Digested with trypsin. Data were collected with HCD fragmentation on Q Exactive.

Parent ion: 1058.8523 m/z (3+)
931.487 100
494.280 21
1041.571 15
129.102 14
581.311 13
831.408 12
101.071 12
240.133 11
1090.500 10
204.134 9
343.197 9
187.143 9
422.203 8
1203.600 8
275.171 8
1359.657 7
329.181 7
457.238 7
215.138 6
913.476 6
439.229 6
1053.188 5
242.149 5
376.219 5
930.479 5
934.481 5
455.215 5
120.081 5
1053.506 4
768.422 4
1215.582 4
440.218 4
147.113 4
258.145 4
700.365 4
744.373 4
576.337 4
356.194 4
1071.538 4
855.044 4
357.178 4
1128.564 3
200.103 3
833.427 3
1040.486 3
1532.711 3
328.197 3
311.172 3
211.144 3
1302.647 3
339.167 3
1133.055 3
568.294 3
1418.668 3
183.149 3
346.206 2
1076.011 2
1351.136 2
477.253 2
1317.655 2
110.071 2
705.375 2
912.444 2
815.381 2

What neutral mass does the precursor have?
3173.535 Da, found by subtracting 1.00728 from the m/z and multiplying the difference by 3.

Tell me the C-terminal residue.
K (lysine).

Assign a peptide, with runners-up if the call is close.
EKAQPLEDLAGFTELSETSGHTQESLTAGK
Estimated confidence: almost certain
Runners-up: none close

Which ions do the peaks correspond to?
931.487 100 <n/a>
494.280 21 <n/a>
1041.571 15 <n/a>
129.102 14 <y1-H2O>
581.311 13 <n/a>
831.408 12 <n/a>
101.071 12 <imm. Q>
240.133 11 <b2-H2O>
1090.500 10 <n/a>
204.134 9 <y2>
343.197 9 <internal-LTAG>
187.143 9 <n/a>
422.203 8 <n/a>
1203.600 8 <n/a>
275.171 8 <y3>
1359.657 7 <y26^2>
329.181 7 <b3>
457.238 7 <b4>
215.138 6 <n/a>
913.476 6 <n/a>
439.229 6 <b4-H2O>
1053.188 5 <n/a>
242.149 5 <internal-LAG>
376.219 5 <y4>
930.479 5 <n/a>
934.481 5 <y9>
455.215 5 <internal-PLED>
120.081 5 <imm. F>
1053.506 4 <n/a>
768.422 4 <n/a>
1215.582 4 <y12>
440.218 4 <b4-NH3>
147.113 4 <y1>
258.145 4 <b2>
700.365 4 <n/a>
744.373 4 <n/a>
576.337 4 <y6>
356.194 4 <n/a>
1071.538 4 <y10>
855.044 4 <n/a>
357.178 4 <internal-DLAG>
1128.564 3 <y11>
200.103 3 <n/a>
833.427 3 <y8>
1040.486 3 <y20^2>
1532.711 3 <y15>
328.197 3 <internal-KAQ>
311.172 3 <b3-H2O>
211.144 3 <n/a>
1302.647 3 <n/a>
339.167 3 <n/a>
1133.055 3 <n/a>
568.294 3 <internal-PLEDL>
1418.668 3 <n/a>
183.149 3 <n/a>
346.206 2 <n/a>
1076.011 2 <y21^2>
1351.136 2 <y26-NH3^2>
477.253 2 <n/a>
1317.655 2 <n/a>
110.071 2 <imm. H>
705.375 2 <y7>
912.444 2 <n/a>
815.381 2 <n/a>

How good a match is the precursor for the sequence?
By calculation the m/z is 1058.8528, which means an error of -0.4 ppm.

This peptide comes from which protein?
Proliferation marker protein Ki-67 (MKI67, P46013), residues 2671 to 2700.

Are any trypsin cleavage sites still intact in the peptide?
1, namely after K2.

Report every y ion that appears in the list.
y1, y2, y3, y4, y6, y7, y8, y9, y10, y11, y12, y15, y20, y21 and y26.